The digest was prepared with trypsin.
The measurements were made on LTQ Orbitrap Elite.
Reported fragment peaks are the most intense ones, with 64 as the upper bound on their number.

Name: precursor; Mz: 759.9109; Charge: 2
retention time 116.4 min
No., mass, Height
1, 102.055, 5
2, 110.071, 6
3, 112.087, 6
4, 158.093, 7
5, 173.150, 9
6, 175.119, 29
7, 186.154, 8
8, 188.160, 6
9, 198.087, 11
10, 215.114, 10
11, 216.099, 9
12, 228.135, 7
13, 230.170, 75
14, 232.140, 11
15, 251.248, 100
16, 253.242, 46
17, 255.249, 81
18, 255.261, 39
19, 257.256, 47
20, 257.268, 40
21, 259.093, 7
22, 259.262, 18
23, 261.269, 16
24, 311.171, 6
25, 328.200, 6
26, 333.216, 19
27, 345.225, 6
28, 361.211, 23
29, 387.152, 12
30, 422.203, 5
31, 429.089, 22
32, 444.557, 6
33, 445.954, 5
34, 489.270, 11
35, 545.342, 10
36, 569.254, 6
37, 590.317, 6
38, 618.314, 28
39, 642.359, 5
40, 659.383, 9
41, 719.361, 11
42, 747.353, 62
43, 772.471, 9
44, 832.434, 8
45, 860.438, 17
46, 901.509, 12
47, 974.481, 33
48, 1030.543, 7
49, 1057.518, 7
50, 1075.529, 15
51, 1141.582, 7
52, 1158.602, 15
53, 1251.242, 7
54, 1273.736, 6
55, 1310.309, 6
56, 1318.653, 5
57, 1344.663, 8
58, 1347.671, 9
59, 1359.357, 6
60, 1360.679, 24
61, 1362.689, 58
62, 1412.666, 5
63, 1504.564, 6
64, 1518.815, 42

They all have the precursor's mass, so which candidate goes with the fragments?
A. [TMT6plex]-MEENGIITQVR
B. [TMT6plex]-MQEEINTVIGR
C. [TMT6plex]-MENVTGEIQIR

Best fit: B

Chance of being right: 0.99
Fragment assignments:
mz,ion
102.055,immonium E
112.087,immonium R-17
158.093,y1-17
175.119,y1
215.114,y2-17
230.170,cleaved tag
232.140,y2
328.200,y3-17
333.216,a1
345.225,y3
361.211,b1
387.152,internal-QEE
489.270,b2
545.342,y5
590.317,a3
618.314,b3
642.359,y6-17
659.383,y6
719.361,a4
747.353,b4
772.471,y7
860.438,b5
901.509,y8
974.481,b6
1030.543,y9
1057.518,b7-18
1075.529,b7
1141.582,y10-17
1158.602,y10
1518.815,parent